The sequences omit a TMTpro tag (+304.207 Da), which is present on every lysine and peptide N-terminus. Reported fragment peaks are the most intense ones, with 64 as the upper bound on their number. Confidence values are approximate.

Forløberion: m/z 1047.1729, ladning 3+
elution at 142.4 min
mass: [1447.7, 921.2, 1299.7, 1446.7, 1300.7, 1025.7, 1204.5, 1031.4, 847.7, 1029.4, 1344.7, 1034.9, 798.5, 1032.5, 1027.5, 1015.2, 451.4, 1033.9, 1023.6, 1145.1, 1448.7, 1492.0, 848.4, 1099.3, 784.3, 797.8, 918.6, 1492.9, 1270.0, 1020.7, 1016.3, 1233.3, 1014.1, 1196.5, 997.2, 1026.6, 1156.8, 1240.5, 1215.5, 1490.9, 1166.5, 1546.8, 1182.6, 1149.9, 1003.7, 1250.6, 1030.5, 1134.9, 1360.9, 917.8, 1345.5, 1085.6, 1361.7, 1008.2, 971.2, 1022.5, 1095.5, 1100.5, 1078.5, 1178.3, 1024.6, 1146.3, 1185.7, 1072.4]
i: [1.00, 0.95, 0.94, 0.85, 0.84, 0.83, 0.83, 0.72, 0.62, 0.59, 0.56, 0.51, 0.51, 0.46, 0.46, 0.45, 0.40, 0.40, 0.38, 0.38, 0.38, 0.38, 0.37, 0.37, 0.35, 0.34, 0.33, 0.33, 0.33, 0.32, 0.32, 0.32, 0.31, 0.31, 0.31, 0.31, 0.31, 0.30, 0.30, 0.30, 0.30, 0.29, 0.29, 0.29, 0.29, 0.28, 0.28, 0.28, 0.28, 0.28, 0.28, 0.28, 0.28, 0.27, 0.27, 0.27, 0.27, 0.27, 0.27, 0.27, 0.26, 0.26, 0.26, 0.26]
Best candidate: DQMEYMLQNHVFPLFSSELGYMR, probability 90%
PTMs: only the fixed ones
Monoisotopic mass: 3138.4938 Da
Mass error: +1.0 ppm
Intensity explained: 24%
Bonds covered: 7 of 22
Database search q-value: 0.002
Source protein: Importin-7 (IPO7, O95373)
Position in protein: 451-473
Organism: Homo sapiens
Order not shown by the fragments: Q2-E4, M6-L7, Q8-H10, P13-R23
Peak annotations: b10++ at 797.8, b11++ at 847.7, b12++ at 921.2, b5+ at 971.2, y9-NH3+ at 1072.4, y19++ at 1166.5, y10-NH3+ at 1185.7, b7+ at 1215.5, y11+ at 1299.7, y11+ M+1 at 1300.7, y22++ at 1360.9, y12+ at 1446.7

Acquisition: The sample was taken from Homo sapiens. Sample conditions: strain: HEK293T; material: cultured cells; extract: AHA-labelled newly synthesized proteins, streptavidin enrichment. Proteins were subjected to digestion with trypsin. Recorded with CID fragmentation (instrument: Orbitrap Fusion Lumos). Expect fragment mass errors of up to 0.5 m/z.